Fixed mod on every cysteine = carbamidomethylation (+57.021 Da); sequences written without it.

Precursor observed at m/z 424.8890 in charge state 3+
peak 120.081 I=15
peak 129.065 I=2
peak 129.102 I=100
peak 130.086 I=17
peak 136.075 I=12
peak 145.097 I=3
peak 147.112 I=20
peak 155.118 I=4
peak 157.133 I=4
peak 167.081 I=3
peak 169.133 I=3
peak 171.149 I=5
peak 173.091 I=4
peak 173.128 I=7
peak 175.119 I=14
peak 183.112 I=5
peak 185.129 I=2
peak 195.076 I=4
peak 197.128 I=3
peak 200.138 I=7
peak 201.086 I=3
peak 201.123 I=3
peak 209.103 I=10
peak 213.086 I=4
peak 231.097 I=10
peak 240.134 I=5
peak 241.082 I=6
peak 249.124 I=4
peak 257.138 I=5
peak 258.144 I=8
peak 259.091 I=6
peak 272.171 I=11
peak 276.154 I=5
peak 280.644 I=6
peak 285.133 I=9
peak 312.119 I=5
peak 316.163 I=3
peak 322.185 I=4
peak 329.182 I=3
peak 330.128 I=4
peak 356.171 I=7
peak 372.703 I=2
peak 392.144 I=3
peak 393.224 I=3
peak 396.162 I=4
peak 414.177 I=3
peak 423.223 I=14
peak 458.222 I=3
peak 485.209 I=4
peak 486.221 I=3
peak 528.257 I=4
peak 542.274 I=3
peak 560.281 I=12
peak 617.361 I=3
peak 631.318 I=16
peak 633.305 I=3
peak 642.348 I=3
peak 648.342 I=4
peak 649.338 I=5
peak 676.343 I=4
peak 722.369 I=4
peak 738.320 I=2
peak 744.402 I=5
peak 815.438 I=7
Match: AKEEALAHFEK
Estimated confidence: 99%
Chemical formula: C57H89N15O18
Monoisotopic mass: 1271.6510 Da
Precursor error: -4.6 ppm
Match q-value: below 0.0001
Protein match: E3 ubiquitin-protein ligase Trim36 (Trim36, Q80WG7)
Protein's organism: Mus musculus
Residues whose order the peaks leave open: A1-K2
Ion assignments: imm. F 120.081 | y1-H2O 129.102 | y1-NH3 130.086 | y1 147.112 | b2-NH3 183.112 | b2 200.138 | y2-H2O 258.144 | y2 276.154 | y4++ 280.644 | internal EEA-H2O 312.119 | y5++ 316.163 | internal LAH 322.185 | b3 329.182 | internal EEA 330.128 | internal AHF 356.171 | y6++ 372.703 | internal ALAH 393.224 | internal HFE-H2O 396.162 | internal HFE 414.177 | y3 423.223 | b4 458.222 | y9-H2O++ 528.257 | y4-H2O 542.274 | y4 560.281 | y5 631.318 | b6 642.348 | y6 744.402 | y7 815.438

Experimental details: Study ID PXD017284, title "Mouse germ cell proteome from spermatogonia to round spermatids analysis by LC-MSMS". The analysed material came from Mus musculus. Sample conditions: material: male germ cells; time: round spermatids; fraction: fraction 1. Proteins were digested with trypsin. How were the spectra acquired? On Q Exactive HF, using HCD.